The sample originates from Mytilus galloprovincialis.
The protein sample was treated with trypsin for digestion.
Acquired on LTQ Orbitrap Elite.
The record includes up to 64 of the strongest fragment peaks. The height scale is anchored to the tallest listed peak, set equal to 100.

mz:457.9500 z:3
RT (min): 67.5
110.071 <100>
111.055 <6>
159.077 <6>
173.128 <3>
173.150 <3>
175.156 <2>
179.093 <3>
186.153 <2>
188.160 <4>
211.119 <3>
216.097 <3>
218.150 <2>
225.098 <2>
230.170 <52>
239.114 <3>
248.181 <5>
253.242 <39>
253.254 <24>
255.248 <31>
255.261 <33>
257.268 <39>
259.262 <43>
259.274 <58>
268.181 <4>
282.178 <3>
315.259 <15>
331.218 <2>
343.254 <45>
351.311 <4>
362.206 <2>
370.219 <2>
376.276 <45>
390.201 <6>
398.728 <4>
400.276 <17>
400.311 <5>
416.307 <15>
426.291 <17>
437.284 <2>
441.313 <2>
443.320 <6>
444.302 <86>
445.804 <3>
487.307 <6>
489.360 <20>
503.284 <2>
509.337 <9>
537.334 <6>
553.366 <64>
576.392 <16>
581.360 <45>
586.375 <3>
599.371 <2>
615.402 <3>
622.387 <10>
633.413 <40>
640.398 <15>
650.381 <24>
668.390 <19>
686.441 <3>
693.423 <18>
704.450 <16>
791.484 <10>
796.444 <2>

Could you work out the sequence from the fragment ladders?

Precursor neutral mass is 1370.828 Da (m/z 457.9500, charge state 3+).

y ions in order from the C-terminus, measured from water plus a proton (19.018):
y1 376.276: +357.258 = K(+229.16)
y2 489.360: +113.084 = L/I
y3 576.392: +87.032 = S
y4 633.413: +57.021 = G
y5 704.450: +71.037 = A
y6 791.484: +87.034 = S
Last y ion to MH+: 580.35 = a gap of unknown composition

From a start of one proton (1.007), the b ions read from the N-terminal end:
b1 343.254: +342.247 = L/I with the terminal +229.16
b2 444.302: +101.048 = T
b3 581.360: +137.058 = H
b4 668.390: +87.030 = S
b? 796.444: +128.054 = maybe Q, or A + G; order not shown
End of the b ladder to MH+ - H2O: 557.38 = a gap of unknown composition

So the match is [TMT6plex]-LTHSAGSLK[TMT6plex], and its mass works out to 1370.829 Da. The masses do not tell L from I, so that choice is not read from the ladders.

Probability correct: 0.90
Peaks accounted for:
376.28,y1
489.36,y2
576.39,y3
633.41,y4
704.45,y5
791.48,y6
343.25,b1
444.30,b2
581.36,b3
668.39,b4
370.22,b5 2+
796.44,b6
398.73,b6 2+
615.40,y4-H2O
686.44,y5-H2O
426.29,b2-H2O
282.18,b3-H2O 2+
650.38,b4-H2O
315.26,a1
416.31,a2
553.37,a3
640.40,a4
159.08,SA internal
211.12,TH-CO internal
216.10,SAG internal
225.10,HS internal
239.11,TH internal
110.07,immonium H
230.17,cleaved tag